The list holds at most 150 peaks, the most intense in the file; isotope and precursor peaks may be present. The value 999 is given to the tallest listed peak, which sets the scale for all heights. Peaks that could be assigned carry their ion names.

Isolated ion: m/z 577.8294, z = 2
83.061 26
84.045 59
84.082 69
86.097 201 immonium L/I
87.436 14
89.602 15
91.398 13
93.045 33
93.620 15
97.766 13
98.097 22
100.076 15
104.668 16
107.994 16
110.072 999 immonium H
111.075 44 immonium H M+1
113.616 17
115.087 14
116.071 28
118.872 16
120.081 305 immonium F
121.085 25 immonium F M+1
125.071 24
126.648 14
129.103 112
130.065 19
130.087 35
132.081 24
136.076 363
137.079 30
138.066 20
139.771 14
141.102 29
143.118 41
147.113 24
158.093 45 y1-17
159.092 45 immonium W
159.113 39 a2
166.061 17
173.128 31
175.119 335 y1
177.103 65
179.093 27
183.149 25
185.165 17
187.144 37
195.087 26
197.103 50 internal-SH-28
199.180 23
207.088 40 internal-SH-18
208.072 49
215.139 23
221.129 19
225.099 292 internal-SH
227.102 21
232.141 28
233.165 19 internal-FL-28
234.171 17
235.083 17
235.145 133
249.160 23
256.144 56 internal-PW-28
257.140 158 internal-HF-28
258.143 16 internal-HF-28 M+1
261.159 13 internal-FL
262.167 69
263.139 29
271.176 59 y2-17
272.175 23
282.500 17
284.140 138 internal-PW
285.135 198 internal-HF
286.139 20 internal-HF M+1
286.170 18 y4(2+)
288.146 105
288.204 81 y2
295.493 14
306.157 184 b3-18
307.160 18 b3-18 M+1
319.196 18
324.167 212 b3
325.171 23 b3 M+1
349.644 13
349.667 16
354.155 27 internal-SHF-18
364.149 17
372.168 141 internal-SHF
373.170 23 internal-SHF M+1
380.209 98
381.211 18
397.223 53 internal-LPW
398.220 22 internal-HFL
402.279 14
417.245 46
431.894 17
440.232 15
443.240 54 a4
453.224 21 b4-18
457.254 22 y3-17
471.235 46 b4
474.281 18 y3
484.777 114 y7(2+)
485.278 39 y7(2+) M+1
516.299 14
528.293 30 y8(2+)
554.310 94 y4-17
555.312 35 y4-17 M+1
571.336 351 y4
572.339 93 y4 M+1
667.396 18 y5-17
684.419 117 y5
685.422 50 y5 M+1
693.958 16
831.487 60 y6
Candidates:
* VSHFLPWIR (high, 99%)
Mods: none
Chemical formula: C57H83N15O11
Theoretical neutral mass: 1153.6396 Da
Error: +4.0 ppm
Taxon: Homo sapiens

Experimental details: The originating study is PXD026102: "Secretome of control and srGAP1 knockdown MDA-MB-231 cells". Derived from Homo sapiens. Sample details: strain: MDA-MB-231; material: conditioned medium (secretome); health: breast cancer; time: 48 h conditioning. Protein cleavage by trypsin. Acquisition instrument: Q Exactive HF.